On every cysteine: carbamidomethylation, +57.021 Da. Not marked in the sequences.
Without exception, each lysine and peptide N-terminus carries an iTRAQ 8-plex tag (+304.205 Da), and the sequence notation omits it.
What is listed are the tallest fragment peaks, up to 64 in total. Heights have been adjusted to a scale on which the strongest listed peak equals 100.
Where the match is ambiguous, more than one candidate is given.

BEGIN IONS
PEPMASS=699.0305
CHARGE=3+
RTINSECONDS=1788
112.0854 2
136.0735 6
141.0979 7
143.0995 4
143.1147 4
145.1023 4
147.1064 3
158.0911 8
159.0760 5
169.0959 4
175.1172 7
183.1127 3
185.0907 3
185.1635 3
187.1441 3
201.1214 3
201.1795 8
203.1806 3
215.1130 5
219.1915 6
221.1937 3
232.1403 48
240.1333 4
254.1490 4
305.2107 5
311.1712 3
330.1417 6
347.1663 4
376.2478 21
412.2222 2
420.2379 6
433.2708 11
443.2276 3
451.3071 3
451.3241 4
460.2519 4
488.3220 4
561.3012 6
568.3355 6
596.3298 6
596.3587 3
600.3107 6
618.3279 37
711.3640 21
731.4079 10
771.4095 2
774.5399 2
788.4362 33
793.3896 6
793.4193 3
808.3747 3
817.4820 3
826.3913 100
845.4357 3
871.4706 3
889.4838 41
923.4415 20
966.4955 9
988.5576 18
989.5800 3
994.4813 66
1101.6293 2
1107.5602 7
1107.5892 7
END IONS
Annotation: 175.1172 y1 +R, 232.1403 y2 +G, 347.1663 y3 +D, 460.2519 y4 +I, 561.3012 y5 +T, 618.3279 y6 +G, 731.4079 y7 +I, 788.4362 y8 +G, 889.4838 y9 +T, 988.5576 y10 +V, 1101.6293 y11 +I, 376.2478 b1 +A, 433.2708 b2 +G, 596.3298 b3 +Y, 711.3640 b4 +D, 826.3913 b5 +D, 923.4415 b6 +P, 994.4813 b7 +A, 1107.5602 b8 +I, 158.0911 y1-NH3, 215.1130 y2-NH3, 330.1417 y3-NH3, 443.2276 y4-NH3, 600.3107 y6-H2O, 771.4095 y8-NH3, 871.4706 y9-H2O, 808.3747 b5-H2O, 568.3355 a3, 159.0760 internal-TG, 169.0959 internal-PA, 136.0735 imm. Y, 305.2107 cleaved tag
First choice: AGYDDPAIVTGIGTIDGR (prob. 0.99)
Modified residues: only the fixed ones | Calculated mass: 2094.0900 Da | Explained intensity: 80% | Bond coverage: 17 of 17 | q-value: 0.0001

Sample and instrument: The specimen is from Arachis hypogaea. The peptides come from proteins digested with trypsin. The experiment used TripleTOF 5600 as its mass spectrometer.